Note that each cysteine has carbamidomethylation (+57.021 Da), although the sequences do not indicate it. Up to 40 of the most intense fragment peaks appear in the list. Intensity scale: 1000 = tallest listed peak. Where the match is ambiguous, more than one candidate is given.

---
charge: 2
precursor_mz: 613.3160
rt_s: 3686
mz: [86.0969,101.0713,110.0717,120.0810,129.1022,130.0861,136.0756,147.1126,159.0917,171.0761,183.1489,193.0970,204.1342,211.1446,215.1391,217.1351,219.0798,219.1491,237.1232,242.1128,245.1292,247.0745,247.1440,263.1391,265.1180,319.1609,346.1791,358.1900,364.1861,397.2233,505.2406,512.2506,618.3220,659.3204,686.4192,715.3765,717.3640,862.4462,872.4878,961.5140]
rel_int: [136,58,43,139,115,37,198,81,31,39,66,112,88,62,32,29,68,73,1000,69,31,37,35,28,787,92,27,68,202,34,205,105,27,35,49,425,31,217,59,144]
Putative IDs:
#1 TYVFPIWDGK	0.99
Formula: C61H84N12O15; Monoisotopic mass: 1224.6179 Da; Bonds covered: 8 of 9; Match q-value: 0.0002; Protein's organism: Psylliodes chrysocephalus; Observed mass: 1224.617 Da; Residues whose order the peaks leave open: T1-Y2
Labelled peaks: 147.1126 y1, 204.1342 y2, 319.1609 y3, 505.2406 y4, 618.3220 y5, 715.3765 y6, 358.1900 y6^2+, 862.4462 y7, 961.5140 y8, 265.1180 b2, 364.1861 b3, 129.1022 y1-H2O, 130.0861 y1-NH3, 346.1791 b3-H2O, 237.1232 a2, 183.1489 int. PI-CO, 211.1446 int. PI, 217.1351 int. FP-CO, 219.1491 int. VF-CO, 245.1292 int. FP, 247.1440 int. VF, 263.1391 int. YV, 397.2233 int. PIW, 512.2506 int. PIWD, 86.0969 immonium L/I, 120.0810 immonium F, 136.0756 immonium Y, 159.0917 immonium W

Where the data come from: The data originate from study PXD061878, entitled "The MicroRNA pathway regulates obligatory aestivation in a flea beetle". Species of origin: Psylliodes chrysocephalus. Experimental condition: material: whole body, adult females (pool of 4). Proteins were digested with trypsin. Acquisition details: instrument Q Exactive, fragmentation HCD.